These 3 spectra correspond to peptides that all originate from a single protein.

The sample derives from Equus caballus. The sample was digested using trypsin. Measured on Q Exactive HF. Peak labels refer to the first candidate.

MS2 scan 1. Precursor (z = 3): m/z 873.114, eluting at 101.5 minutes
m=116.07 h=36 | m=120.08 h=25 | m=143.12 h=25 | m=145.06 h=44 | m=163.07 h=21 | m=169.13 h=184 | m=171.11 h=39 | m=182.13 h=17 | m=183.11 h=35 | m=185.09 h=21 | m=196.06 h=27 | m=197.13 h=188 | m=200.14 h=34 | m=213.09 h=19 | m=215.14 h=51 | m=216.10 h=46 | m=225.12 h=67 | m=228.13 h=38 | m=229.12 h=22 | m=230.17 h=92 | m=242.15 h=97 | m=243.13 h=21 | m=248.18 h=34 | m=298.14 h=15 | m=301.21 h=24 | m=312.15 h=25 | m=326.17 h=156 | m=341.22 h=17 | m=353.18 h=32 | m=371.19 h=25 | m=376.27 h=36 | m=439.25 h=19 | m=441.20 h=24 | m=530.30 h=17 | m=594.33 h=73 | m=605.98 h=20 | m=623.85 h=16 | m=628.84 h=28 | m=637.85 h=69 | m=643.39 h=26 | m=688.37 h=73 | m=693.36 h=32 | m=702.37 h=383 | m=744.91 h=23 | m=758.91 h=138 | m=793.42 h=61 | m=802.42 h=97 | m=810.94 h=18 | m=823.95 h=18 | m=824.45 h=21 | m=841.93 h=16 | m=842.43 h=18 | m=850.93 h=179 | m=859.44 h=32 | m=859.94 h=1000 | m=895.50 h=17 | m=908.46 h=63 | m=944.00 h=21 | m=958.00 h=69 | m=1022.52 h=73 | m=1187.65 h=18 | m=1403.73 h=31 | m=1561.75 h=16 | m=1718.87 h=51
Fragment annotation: {"163.07": "y2 +GS", "802.42": "y8", "301.21": "b1 +(tmt)-A", "643.39": "b3 +WR", "530.30": "b7(2+)", "1187.65": "b8 +Q", "594.33": "b8(2+)", "637.85": "b9(2+) +S", "1403.73": "b10 +E", "702.37": "b10(2+)", "758.91": "b11(2+) +L", "1718.87": "b13 +SD", "859.94": "b13(2+)", "908.46": "b14(2+) +P", "958.00": "b15(2+) +V", "1022.52": "b16(2+) +E", "145.06": "y2-18", "216.10": "y3-18", "895.50": "b6-17", "628.84": "b9-18(2+)", "693.36": "b10-18(2+)", "793.42": "b12-18(2+)", "850.93": "b13-18(2+)", "143.12": "VA-28 internal", "169.13": "PV-28 internal", "171.11": "VA internal", "185.09": "DP-28 internal", "197.13": "PV internal", "200.14": "QV-28 internal", "213.09": "DP internal", "215.14": "EL-28 internal", "225.12": "EL-18 internal", "228.13": "QV internal", "229.12": "VE internal", "242.15": "LQ internal", "243.13": "EL internal", "312.15": "DPV internal", "326.17": "PVE internal", "341.22": "LQV internal", "353.18": "ELQ-18 internal", "371.19": "ELQ internal", "439.25": "PVEL internal", "441.20": "DPVE internal", "120.08": "imm. F", "230.17": "intact tag"}
Proposed peptides:
1. (tmt)-AWRPTAFQSELSDPVELQVAGS [0.99]

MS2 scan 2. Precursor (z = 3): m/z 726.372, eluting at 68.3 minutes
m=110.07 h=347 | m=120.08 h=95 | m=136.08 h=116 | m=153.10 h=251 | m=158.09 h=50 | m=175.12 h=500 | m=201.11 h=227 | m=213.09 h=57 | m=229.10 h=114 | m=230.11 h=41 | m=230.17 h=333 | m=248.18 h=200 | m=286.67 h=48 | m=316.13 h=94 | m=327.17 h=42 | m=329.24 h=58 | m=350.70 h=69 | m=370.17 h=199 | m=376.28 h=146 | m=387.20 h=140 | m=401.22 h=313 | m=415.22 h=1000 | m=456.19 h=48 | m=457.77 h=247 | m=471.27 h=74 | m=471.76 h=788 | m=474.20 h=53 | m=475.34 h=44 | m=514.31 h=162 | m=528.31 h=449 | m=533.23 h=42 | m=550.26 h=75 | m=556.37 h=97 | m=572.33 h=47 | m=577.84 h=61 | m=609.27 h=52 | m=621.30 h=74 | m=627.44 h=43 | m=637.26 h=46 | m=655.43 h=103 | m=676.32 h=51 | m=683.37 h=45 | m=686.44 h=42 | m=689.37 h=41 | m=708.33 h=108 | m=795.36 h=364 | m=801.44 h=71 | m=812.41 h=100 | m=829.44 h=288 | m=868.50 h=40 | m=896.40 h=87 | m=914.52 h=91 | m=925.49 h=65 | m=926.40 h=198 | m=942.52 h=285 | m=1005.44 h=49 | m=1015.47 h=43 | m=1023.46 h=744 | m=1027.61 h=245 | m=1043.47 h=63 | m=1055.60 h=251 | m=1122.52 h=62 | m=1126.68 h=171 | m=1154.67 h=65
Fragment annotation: {"175.12": "y1 +R", "387.20": "y3 +PD", "550.26": "y4 +Y", "621.30": "y5 +A", "708.33": "y6 +S", "795.36": "y7 +S", "926.40": "y8 +M", "1023.46": "y9 +P", "1122.52": "y10 +V", "572.33": "b3 +(tmt)-RGE", "286.67": "b3(2+)", "350.70": "b4(2+) +Q", "829.44": "b5 +E", "415.22": "b5(2+)", "942.52": "b6 +L", "471.76": "b6(2+)", "1055.60": "b7 +L", "528.31": "b7(2+)", "1154.67": "b8 +V", "577.84": "b8(2+)", "158.09": "y1-17", "370.17": "y3-17", "533.23": "y4-17", "1005.44": "y9-18", "683.37": "b4-17", "812.41": "b5-17", "925.49": "b6-17", "801.44": "a5", "914.52": "a6", "1027.61": "a7", "1126.68": "a8", "201.11": "PM-28 internal", "213.09": "PD internal", "229.10": "PM internal", "316.13": "PMS internal", "474.20": "PMSSA internal", "637.26": "PMSSAY internal", "136.08": "imm. Y", "230.17": "intact tag"}
Proposed peptides:
1. (tmt)-RGEQELLVPMSSAYPDR [0.99]
Probably mixed in: (tmt)-EMGEYGFHEYTEVK(tmt)/3 at m/z 726.35, with y1 376.28, y2 475.34, b4 676.32, y5 868.50, b6 896.40, b7 1043.47

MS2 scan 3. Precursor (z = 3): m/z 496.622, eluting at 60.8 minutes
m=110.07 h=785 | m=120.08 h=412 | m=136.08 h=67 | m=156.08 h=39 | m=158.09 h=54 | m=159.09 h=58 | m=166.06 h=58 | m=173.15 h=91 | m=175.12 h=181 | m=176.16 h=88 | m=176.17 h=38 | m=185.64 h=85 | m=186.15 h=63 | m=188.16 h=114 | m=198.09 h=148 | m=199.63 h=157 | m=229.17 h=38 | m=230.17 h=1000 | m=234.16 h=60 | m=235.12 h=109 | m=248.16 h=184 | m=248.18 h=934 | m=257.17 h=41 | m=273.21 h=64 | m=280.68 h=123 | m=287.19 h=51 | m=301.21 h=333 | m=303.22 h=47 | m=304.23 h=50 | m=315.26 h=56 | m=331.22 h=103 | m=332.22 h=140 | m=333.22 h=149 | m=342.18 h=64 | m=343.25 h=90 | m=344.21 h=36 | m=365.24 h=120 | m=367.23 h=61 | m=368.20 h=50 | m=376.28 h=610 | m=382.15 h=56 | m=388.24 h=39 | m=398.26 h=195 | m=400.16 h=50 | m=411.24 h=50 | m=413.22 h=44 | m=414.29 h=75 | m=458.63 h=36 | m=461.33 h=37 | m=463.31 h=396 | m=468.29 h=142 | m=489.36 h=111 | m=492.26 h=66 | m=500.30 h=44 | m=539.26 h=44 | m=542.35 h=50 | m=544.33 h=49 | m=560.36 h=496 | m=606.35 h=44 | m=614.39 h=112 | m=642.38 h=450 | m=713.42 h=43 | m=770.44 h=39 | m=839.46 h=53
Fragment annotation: {"376.28": "y1 +K(tmt)", "463.31": "y2 +S", "560.36": "y3 +P", "280.68": "y3(2+)", "301.21": "b1 +(tmt)-A", "398.26": "b2 +P", "642.38": "b4 +PF", "713.42": "b5 +A", "770.44": "b6 +G", "542.35": "y3-18", "839.46": "b7-18", "273.21": "a1", "614.39": "a4", "342.18": "PPF internal", "413.22": "PPFA internal", "120.08": "imm. F", "230.17": "intact tag"}
Proposed peptides:
1. (tmt)-APPFAGSAPSK(tmt) [0.99]

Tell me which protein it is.
Alpha-1-B glycoprotein (A1BG, F6VJR6).

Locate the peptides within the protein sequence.
RGEQELLVPMSSAYPDR (248-264), APPFAGSAPSK (390-400), AWRPTAFQSELSDPVELQVAGS (485-506).

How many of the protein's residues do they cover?
50 of 506 amino acid residues (10%).